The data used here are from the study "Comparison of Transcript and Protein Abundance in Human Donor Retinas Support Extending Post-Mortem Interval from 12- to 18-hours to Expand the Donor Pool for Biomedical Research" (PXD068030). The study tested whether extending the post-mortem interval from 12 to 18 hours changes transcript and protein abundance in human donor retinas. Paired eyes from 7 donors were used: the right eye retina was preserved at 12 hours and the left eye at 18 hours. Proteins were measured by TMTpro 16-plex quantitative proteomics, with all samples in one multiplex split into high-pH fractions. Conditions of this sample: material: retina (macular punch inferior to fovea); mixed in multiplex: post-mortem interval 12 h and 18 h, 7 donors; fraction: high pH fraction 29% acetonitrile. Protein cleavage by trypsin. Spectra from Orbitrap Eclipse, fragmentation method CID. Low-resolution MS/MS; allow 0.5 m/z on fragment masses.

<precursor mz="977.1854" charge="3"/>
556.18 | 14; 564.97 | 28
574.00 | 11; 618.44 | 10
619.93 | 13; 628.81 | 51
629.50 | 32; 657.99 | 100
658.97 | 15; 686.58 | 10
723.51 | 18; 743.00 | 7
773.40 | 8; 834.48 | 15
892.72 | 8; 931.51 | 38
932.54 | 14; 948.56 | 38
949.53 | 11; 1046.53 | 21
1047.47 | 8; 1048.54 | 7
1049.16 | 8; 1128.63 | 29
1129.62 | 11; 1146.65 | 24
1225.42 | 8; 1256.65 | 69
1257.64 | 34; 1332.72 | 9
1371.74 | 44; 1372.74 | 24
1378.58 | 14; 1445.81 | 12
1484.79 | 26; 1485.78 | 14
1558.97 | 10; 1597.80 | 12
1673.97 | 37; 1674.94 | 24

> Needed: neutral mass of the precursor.
2928.534 Da, i.e. (m/z − 1.00728) × 3.

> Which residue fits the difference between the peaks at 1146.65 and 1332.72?
Gap of 186.07 observed, consistent with residue mass 186.08 for tryptophan (W).

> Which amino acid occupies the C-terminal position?
It is arginine (R).

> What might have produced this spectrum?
{"[TMTpro]-SILTDNPTWIIDPIDGTTNFVHR": "almost certain, 99%"}

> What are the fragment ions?
b8²⁺ = 574.00, b3 = 618.44, y11-H2O²⁺ = 619.93, y11²⁺ = 628.81, y12²⁺ = 686.58, b10²⁺ = 723.51, y13²⁺ = 743.00, y6 = 773.40, b5 = 834.48, y15²⁺ = 892.72, y8 = 931.51, y8 iso1 = 932.54, b6 = 948.56, b6 iso1 = 949.53, y9 = 1046.53, y9 iso1 = 1047.47, b8-H2O = 1128.63, b8 = 1146.65, y11 = 1256.65, y11 iso1 = 1257.64, b9 = 1332.72, y12 = 1371.74, y12 iso1 = 1372.74, b22²⁺ = 1378.58, b10 = 1445.81, y13 = 1484.79, y13 iso1 = 1485.78, b11 = 1558.97, y14 = 1597.80, b12 = 1673.97, b12 iso1 = 1674.94

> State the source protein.
Inositol monophosphatase 1 (IMPA1, P29218), residues 79 to 101.

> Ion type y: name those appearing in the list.
y6, y8, y9, y11, y12, y13, y14 and y15.

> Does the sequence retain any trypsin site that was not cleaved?
There are none.

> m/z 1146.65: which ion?
The peak at m/z 1146.65 belongs to b8, i.e. the first 8 residues (SILTDNPT), charge 1+.